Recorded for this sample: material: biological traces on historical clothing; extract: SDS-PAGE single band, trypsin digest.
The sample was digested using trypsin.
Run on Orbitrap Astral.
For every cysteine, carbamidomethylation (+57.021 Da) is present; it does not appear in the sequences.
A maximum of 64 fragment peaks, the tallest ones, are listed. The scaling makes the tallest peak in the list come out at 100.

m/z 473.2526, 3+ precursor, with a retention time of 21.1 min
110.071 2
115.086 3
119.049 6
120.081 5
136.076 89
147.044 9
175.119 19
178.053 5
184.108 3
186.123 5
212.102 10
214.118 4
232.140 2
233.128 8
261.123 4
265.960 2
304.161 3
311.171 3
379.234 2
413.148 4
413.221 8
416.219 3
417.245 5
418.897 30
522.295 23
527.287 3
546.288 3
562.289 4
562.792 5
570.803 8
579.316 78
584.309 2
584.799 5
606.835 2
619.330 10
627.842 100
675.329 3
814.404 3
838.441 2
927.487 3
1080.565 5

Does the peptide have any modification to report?
None to report.

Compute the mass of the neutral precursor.
Subtract 1.00728 from the m/z and multiply the result by 3: 1416.736 Da.

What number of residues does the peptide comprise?
11 amino acid residues.

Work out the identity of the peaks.
175.119 y1 +R; 304.161 y2 +E; 417.245 y3 +I; 546.288 y4 +E; 675.329 y5 +E; 416.219 y6 2+ +R; 522.295 y8 2+ +VI; 579.316 y9 2+ +N; 627.842 y10 2+ +P; 418.897 y10 3+; 261.123 b2 +YP; 814.404 y6-NH3; 927.487 y7-NH3; 570.803 y9-NH3 2+; 619.330 y10-NH3 2+; 233.128 a2; 184.108 internal PN-CO; 186.123 internal NV-CO; 212.102 internal PN; 214.118 internal NV; 311.171 internal PNV; 136.076 imm(Y)

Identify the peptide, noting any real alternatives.
- YPNVIREEIER | confident, 99%